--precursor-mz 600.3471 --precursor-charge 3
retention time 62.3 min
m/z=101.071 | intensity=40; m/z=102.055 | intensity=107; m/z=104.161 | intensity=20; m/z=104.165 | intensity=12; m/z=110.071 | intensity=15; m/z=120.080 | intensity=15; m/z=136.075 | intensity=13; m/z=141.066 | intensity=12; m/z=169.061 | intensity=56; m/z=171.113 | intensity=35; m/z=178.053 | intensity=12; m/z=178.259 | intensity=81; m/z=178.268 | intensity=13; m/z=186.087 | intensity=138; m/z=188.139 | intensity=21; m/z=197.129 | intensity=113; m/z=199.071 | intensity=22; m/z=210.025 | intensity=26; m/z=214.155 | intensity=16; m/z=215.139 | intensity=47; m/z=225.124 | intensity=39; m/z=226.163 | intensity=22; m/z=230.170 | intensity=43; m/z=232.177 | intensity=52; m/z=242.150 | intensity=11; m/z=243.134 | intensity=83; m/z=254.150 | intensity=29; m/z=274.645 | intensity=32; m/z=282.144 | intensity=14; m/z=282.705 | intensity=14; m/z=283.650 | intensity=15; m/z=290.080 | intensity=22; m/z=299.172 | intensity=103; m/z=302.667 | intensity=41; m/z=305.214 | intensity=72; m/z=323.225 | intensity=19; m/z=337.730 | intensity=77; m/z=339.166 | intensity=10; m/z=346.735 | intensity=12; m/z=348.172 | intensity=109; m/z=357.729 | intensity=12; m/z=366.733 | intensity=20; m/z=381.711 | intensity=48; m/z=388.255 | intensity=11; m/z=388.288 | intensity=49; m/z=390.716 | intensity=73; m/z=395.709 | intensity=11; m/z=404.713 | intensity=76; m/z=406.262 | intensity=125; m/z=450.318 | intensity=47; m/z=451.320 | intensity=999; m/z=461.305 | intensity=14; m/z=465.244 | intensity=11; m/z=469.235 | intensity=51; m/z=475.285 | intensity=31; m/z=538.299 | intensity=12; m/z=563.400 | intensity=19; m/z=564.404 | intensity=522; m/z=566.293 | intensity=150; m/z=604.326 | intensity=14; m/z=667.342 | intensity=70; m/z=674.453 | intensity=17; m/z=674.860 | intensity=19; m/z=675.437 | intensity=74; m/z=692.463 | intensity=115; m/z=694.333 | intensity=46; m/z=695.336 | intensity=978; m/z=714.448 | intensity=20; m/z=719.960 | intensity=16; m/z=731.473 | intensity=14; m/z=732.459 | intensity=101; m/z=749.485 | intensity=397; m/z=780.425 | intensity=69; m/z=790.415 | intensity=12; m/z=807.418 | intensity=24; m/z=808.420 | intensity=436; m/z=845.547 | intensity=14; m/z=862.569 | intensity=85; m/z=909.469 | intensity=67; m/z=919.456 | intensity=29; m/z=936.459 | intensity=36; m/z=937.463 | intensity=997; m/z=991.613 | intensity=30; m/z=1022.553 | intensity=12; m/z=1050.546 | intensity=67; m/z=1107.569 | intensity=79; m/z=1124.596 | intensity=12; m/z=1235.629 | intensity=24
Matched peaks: 451.320 = y1 +K[+304.2071], 226.163 = y1^2, 564.404 = y2 +L, 282.705 = y2^2, 692.463 = y3 +Q, 346.735 = y3^2, 749.485 = y4 +G, 862.569 = y5 +I, 991.613 = y6 +E, 406.262 = b1 +[+304.2071]-T, 566.293 = b2 +C[+57.0215], 695.336 = b3 +E, 808.420 = b4 +I, 937.463 = b5 +E, 1050.546 = b6 +I, 1107.569 = b7 +G, 1235.629 = b8 +Q, 674.453 = y3-H2O, 675.437 = y3-NH3, 731.473 = y4-H2O, 732.459 = y4-NH3, 366.733 = y4-NH3^2, 845.547 = y5-NH3, 790.415 = b4-H2O, 919.456 = b5-H2O, 538.299 = a2, 667.342 = a3, 780.425 = a4, 909.469 = a5, 1022.553 = a6, 171.113 = int. IG, 186.087 = int. GQ, 214.155 = int. QL-CO, 215.139 = int. EI-CO, 225.124 = int. EI-H2O, 242.150 = int. QL, 243.134 = int. EI, 290.080 = int. C[+57.0215]E, 299.172 = int. IGQ, 101.071 = imm. Q, 102.055 = imm. E, 305.214 = tag ion
Ranked matches:
* [+304.2071]-TC[+57.0215]EIEIGQLK[+304.2071] (99%)
Chemical formula: C66[13C]14H137N15[15N]4O24S
Calculated mass: 1798.0156 Da
Precursor mass error: +2.2 ppm
Share of listed intensity explained: 81%
Bonds covered: 9 of 9
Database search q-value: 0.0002
Source protein: Titin (Ttn, A2ASS6)
Location: 29306-29315
Taxon: Mus musculus
Order not shown by the fragments: none

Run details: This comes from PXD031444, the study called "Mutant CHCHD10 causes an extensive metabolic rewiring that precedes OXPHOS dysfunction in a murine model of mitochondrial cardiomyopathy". The sample originates from Mus musculus. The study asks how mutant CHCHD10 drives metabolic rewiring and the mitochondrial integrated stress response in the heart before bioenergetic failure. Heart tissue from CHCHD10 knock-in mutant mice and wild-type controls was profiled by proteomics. Sample details: material: heart. Digestion was done with trypsin. The instrument in this experiment was Orbitrap Fusion Lumos; ions were fragmented by HCD.